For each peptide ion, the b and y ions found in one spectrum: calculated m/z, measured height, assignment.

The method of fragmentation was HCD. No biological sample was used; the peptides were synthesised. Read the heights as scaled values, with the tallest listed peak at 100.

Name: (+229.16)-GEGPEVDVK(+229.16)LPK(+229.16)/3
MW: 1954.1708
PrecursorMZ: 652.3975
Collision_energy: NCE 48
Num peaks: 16
287.192 26 b(1)
376.276 38 y(1)
416.234 46 b(2)
472.339 6 y(4)++
473.256 31 b(3)
473.328 100 y(2)
521.873 10 y(5)++
570.308 4 b(4)
586.413 12 y(3)
628.921 1 y(7)++
685.390 5 b(9)++
699.351 29 b(5)
798.419 7 b(6)
913.446 42 b(7)
943.670 1 y(4)
1012.515 6 b(8)

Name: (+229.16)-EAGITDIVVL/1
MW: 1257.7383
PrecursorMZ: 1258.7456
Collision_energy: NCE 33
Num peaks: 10
231.170 4 y(2)
359.213 24 b(1)
430.250 19 b(2)
487.271 32 b(3)
600.355 33 b(4)
701.403 13 b(5)
816.430 100 b(6)
929.514 39 b(7)
1028.583 25 b(8)
1127.651 4 b(9)

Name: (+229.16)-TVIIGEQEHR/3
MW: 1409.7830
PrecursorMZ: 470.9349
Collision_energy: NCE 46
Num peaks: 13
156.593 2 y(2)++
175.119 36 y(1)
312.178 23 y(2)
331.218 75 b(1)
430.286 100 b(2)
441.220 4 y(3)
543.370 35 b(3)
569.279 7 y(4)
656.454 3 b(4)
698.322 2 y(5)
713.476 2 b(5)
755.343 12 y(6)
868.427 3 y(7)